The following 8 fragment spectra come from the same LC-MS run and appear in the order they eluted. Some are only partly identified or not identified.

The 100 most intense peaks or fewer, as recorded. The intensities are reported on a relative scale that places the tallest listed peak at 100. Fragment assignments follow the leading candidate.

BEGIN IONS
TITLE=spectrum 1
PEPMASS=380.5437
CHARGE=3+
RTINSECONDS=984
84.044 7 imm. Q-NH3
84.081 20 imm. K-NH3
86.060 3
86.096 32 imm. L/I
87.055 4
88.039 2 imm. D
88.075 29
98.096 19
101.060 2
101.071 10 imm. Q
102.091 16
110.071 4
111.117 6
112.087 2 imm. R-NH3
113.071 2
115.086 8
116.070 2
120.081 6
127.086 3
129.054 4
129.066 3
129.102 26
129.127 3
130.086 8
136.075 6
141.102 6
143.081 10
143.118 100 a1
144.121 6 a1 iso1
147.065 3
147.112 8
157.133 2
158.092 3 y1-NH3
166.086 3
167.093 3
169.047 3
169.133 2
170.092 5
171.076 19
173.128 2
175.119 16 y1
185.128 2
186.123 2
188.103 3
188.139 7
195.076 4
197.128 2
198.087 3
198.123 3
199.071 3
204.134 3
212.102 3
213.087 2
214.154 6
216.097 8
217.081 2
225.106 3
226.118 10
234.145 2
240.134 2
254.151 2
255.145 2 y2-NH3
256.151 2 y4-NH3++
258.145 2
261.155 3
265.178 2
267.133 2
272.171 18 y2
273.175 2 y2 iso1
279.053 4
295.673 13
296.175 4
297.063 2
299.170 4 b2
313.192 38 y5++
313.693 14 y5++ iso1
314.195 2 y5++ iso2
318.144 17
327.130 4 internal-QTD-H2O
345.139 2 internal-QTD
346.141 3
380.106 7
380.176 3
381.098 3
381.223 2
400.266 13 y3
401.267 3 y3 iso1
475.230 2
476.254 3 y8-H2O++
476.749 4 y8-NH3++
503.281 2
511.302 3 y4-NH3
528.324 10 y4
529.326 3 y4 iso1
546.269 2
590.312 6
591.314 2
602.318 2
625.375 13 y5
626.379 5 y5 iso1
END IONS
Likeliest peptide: (cam)-IQTDPQKPR
Certainty: 90%
Also possible: -
Formula: C48H82N16O16 | Calculated monoisotopic mass: 1138.6095 Da | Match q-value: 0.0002 | Order not fixed by the main ion series: I1-Q2, T3-D4

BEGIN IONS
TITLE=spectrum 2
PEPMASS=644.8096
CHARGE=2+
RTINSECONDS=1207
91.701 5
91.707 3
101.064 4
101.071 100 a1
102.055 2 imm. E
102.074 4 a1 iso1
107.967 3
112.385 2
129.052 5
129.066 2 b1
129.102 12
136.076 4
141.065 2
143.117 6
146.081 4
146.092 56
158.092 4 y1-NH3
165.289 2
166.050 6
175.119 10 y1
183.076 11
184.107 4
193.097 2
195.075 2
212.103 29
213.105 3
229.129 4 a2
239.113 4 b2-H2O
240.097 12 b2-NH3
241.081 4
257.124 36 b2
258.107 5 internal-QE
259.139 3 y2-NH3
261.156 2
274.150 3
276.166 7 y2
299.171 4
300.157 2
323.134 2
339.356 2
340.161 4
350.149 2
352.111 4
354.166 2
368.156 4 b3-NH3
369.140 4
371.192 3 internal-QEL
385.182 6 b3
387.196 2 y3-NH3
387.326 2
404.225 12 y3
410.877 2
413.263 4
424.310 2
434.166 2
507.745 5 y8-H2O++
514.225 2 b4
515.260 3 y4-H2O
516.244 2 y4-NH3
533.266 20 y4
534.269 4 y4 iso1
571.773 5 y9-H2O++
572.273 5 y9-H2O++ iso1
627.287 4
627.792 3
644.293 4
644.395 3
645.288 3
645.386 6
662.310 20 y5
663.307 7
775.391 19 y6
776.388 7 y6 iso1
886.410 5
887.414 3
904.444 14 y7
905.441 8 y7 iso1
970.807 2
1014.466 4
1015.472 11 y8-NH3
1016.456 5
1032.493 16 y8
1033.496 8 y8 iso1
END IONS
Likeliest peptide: (cam)-AQQELEEQTR
Certainty: 80%
Also possible: -

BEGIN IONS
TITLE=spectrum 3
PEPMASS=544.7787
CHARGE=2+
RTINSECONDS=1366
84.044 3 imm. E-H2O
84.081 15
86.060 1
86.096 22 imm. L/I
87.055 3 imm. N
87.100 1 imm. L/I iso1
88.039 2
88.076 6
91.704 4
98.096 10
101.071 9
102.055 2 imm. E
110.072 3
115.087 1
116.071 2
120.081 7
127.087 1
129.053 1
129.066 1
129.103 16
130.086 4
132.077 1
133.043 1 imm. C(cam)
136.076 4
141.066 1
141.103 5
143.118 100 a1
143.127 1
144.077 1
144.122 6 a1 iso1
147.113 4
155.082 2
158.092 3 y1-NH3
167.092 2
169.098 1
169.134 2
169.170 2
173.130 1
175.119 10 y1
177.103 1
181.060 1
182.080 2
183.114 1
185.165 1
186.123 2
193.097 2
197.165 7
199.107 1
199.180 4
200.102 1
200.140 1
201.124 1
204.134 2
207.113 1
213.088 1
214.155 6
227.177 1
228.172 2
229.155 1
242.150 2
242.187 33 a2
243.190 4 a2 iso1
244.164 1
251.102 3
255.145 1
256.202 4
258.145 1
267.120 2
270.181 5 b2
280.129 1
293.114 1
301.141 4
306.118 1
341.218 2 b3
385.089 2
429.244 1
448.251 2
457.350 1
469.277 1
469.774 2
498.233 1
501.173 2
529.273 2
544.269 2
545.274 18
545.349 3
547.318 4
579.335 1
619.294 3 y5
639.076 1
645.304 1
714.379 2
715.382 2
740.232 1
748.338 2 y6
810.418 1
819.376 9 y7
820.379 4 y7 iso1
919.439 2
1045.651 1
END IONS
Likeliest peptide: (cam)-IVAEC(cam)NAVR
Certainty: 25%
Also possible: -

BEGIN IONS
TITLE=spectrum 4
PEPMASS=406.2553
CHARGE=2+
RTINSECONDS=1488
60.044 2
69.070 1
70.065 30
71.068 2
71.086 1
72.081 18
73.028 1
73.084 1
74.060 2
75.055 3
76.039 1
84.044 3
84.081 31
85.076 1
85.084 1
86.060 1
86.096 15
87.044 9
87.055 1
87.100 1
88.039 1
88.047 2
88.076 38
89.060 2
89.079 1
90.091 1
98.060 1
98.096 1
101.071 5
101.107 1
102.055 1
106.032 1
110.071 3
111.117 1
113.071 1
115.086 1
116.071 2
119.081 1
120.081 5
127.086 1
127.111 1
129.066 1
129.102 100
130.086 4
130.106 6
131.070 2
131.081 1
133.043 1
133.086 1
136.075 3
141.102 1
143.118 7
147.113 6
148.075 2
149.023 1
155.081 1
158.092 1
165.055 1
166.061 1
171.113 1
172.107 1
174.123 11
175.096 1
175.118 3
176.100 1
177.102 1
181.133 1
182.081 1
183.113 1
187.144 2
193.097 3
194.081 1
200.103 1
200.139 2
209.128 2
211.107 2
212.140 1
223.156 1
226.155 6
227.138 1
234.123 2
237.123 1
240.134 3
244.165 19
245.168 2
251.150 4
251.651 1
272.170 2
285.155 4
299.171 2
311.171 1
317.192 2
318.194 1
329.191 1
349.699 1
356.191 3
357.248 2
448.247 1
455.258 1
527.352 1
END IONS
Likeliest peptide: no peptide assigned

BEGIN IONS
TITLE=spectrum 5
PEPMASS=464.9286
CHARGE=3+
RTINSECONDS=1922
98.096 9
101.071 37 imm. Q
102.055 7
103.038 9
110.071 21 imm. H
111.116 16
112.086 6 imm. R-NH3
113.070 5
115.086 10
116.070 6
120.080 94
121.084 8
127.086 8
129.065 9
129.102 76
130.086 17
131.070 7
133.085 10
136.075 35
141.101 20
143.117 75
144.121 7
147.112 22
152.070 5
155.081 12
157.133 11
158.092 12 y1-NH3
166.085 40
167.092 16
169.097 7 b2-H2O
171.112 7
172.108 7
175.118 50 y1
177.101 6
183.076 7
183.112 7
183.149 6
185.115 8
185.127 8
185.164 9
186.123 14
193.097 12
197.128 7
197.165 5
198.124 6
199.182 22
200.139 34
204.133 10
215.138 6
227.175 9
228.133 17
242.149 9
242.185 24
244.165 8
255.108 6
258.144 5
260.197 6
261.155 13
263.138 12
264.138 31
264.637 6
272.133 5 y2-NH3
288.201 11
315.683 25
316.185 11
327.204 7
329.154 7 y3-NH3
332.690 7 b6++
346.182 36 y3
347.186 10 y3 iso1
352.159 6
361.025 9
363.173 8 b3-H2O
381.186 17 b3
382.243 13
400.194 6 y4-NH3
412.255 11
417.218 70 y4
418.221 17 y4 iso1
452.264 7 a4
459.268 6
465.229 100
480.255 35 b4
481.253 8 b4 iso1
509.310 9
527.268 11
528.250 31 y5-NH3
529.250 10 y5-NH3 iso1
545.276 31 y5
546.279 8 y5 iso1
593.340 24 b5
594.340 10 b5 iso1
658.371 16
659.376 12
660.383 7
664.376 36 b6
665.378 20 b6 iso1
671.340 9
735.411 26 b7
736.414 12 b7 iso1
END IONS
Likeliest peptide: VSH(cam)VLAALQAGNR
Certainty: 55%
Also possible: (cam)-VSHVLAALQAGNR, 35%
Same sequence; the site is what is uncertain.

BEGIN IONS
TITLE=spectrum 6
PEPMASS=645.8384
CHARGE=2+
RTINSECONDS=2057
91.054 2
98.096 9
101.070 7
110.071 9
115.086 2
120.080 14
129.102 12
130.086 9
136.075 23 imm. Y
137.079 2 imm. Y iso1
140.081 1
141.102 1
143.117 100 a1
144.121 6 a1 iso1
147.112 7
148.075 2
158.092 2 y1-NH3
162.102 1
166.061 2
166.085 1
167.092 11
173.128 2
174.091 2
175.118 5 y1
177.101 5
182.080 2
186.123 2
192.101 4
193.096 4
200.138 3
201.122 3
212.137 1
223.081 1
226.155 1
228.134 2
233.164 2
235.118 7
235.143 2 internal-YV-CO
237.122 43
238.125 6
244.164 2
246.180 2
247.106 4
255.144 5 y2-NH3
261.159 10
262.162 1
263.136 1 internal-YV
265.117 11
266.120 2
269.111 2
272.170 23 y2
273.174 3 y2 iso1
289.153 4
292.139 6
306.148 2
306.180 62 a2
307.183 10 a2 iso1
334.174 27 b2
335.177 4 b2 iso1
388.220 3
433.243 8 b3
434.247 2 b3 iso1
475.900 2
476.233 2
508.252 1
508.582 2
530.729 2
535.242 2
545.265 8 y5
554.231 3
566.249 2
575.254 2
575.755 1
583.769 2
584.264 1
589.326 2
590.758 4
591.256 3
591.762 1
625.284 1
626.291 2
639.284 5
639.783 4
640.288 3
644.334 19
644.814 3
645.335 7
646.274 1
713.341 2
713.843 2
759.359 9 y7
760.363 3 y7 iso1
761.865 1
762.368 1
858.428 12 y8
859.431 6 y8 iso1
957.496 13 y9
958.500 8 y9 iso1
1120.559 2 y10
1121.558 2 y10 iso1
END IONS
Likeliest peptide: (cam)-IYVVDVGSEPR
Certainty: 85%
Also possible: -
Formula: C57H91N15O19 | Calculated monoisotopic mass: 1289.6616 Da | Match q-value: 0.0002 | Order not fixed by the main ion series: D5-V6, G7-E9

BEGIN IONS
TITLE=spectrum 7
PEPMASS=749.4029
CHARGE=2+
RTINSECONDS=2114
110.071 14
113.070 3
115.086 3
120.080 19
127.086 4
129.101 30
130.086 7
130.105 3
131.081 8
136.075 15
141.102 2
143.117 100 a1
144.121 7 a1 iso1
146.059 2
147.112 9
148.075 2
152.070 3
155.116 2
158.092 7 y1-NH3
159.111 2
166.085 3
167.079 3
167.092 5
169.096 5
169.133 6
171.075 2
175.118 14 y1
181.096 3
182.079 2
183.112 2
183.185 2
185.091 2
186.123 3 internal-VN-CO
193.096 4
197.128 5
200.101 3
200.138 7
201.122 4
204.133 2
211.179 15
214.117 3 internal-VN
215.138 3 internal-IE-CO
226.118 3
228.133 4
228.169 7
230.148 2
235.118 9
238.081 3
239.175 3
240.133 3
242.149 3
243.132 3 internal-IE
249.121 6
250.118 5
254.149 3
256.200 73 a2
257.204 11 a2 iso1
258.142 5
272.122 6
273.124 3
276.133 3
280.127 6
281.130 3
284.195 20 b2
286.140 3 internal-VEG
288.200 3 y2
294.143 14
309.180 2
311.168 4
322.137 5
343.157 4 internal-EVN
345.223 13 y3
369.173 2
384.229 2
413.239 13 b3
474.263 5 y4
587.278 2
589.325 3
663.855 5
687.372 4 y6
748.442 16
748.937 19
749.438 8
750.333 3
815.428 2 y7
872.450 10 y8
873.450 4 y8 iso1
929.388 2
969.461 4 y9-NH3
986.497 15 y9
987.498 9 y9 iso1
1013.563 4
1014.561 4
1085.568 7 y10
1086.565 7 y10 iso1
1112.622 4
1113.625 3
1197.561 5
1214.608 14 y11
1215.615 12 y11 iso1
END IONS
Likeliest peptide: (cam)-LIEVNGQNVEGLR
Certainty: 70%
Also possible: -

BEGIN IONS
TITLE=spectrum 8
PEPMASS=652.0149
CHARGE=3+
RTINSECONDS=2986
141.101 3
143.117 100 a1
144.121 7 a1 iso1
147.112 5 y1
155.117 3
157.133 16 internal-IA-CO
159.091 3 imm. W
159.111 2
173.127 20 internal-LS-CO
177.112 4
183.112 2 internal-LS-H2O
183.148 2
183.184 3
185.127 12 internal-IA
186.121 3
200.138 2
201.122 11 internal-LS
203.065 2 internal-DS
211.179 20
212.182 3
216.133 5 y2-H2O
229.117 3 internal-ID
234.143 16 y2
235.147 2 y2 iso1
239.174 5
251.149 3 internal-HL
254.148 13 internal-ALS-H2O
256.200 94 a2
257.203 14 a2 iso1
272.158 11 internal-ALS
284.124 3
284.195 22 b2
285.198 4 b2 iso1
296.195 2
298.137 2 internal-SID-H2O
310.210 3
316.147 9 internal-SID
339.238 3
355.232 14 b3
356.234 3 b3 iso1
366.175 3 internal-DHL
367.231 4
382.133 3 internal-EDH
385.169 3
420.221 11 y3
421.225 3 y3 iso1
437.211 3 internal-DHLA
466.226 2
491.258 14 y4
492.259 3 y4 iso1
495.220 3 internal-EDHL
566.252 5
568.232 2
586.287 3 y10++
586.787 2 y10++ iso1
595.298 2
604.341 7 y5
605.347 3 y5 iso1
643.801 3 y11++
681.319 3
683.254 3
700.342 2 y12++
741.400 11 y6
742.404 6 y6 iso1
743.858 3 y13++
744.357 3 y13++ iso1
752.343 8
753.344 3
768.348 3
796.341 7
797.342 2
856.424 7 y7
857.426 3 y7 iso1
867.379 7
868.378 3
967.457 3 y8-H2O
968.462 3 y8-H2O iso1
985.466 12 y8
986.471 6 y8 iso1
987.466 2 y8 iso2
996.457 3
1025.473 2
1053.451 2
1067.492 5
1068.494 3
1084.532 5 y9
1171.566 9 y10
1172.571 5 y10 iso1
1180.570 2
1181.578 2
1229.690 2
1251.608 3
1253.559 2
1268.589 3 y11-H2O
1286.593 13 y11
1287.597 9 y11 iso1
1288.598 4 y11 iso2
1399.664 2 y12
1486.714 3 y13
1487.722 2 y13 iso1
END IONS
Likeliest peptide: (cam)-LIALSIDSVEDHLAWSK
Certainty: 70%
Also possible: -

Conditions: The enzyme used for digestion was trypsin. Fragmentation method: HCD.